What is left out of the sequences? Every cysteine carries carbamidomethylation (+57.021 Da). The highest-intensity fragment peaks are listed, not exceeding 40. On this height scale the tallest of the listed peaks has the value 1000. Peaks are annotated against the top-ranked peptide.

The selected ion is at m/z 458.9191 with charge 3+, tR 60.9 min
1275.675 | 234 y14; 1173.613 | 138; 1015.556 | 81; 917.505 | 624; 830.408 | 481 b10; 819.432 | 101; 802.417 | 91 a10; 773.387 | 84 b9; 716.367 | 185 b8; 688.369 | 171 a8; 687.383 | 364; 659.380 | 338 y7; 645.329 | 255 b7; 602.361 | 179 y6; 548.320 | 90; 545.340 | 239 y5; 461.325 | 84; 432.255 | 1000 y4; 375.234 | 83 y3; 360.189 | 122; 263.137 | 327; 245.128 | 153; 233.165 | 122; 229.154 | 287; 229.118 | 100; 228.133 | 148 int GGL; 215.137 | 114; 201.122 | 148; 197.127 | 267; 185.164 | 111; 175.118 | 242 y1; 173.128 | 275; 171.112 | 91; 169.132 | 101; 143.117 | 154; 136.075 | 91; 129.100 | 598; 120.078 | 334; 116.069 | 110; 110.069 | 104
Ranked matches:
1. VSRTSGGAGGLGSLR: 0.99
Mods: none
Calculated monoisotopic mass: 1373.7375 Da
Share of listed intensity explained: 42%
Backbone bonds with an ion: 8 of 14
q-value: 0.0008

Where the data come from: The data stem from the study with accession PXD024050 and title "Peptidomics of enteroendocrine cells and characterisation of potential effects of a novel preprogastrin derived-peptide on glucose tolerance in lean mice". The sample was obtained from Mus musculus. A protease was not used on the sample before the peptides were measured. Acquisition instrument: Q Exactive.